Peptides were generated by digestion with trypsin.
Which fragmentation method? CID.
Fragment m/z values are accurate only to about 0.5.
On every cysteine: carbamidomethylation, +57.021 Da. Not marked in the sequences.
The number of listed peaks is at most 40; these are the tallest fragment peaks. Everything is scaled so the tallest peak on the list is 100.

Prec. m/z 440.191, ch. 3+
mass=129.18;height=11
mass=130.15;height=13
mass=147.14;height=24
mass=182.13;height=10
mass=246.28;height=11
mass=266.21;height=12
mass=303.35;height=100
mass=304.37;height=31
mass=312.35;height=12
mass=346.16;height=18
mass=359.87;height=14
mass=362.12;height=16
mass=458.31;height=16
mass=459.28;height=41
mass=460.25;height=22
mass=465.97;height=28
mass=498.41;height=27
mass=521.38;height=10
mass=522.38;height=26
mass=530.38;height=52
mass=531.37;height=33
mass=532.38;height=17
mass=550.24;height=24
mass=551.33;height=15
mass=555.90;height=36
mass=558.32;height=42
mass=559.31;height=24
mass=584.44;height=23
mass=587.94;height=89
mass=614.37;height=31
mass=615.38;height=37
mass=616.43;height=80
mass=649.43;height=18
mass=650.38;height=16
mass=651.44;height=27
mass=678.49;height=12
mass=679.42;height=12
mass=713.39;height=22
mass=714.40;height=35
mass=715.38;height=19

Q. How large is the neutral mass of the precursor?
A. Evaluating 3 × (m/z − 1.00728) gives 1317.551 Da.

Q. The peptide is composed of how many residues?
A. It has 10 residues.

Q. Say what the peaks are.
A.
- y(2), 312.35
- y(3), 498.41
- y(6)++, 465.97
- y(7)++, 530.38
- y(8)++, 587.94
- y(9)++, 616.43

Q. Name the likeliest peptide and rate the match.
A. SGDEM[Oxidation]REWHR (confident)

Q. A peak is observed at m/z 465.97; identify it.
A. m/z 465.97 is labelled y(6)++, which refers to the last 6 residues (MREWHR), charge 2+.

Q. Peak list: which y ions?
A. y2, y3, y6, y7, y8 and y9.

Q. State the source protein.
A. Probable GTP-binding protein EngB (engB, Q6MPP2, Bdellovibrio bacteriovorus), residues 92 to 101.

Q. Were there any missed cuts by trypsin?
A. Missed cleavage count: 1; located after R6.